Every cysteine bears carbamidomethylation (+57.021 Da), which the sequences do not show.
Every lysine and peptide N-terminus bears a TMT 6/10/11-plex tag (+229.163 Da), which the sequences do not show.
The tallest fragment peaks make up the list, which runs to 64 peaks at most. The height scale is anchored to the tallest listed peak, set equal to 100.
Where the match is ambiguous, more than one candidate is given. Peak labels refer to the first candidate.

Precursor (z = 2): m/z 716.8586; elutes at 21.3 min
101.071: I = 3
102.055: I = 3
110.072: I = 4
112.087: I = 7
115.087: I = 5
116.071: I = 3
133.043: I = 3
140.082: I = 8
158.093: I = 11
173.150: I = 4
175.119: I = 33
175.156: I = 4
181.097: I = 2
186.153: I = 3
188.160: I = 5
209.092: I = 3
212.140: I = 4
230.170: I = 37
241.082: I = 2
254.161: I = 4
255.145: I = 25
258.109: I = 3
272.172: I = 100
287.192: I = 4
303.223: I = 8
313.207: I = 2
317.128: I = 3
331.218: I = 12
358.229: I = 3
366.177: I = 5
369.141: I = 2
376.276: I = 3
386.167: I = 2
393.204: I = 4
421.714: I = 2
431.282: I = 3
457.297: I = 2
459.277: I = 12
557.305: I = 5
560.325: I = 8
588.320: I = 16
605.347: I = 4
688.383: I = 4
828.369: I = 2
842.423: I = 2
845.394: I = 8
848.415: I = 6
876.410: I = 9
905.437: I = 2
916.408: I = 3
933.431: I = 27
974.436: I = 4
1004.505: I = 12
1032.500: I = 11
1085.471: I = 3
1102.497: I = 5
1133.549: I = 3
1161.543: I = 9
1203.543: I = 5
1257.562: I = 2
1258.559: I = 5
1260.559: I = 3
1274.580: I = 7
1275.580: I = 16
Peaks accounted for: 175.12 y1 +R | 272.17 y2 +P | 557.31 y5 +GVE | 845.39 y7 +QC | 974.44 y8 +E | 1102.50 y9 +Q | 331.22 b1 +T | 459.28 b2 +Q | 588.32 b3 +E | 876.41 b5 +QC | 933.43 b6 +G | 1032.50 b7 +V | 1161.54 b8 +E | 158.09 y1-NH3 | 254.16 y2-H2O | 255.15 y2-NH3 | 828.37 y7-NH3 | 1085.47 y9-NH3 | 916.41 b6-NH3 | 303.22 a1 | 431.28 a2 | 560.33 a3 | 848.42 a5 | 905.44 a6 | 1004.51 a7 | 1133.55 a8 | 258.11 int(QE) | 317.13 int(CGV) | 386.17 int(QEQ) | 101.07 immonium Q | 102.06 immonium E | 112.09 immonium R-NH3 | 133.04 immonium C(cam) | 230.17 tag ion
Peptide call: TQEQCGVEPR - almost certain, 99%
Modifications: only the fixed ones
Cleavages seen: 8 of 9
Protein: Protein phosphatase 1 regulatory subunit 1A (Ppp1r1a, Q9ERT9)
Position in protein: 143-152
Organism: Mus musculus
Measured neutral mass: 1431.703 Da
Order taken from the database: Q4-C5

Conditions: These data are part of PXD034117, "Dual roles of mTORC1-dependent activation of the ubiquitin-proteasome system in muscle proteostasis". Species of origin: Mus musculus. Sample details: material: skeletal muscle. Proteolytic enzyme: trypsin. The data come from Q Exactive HF.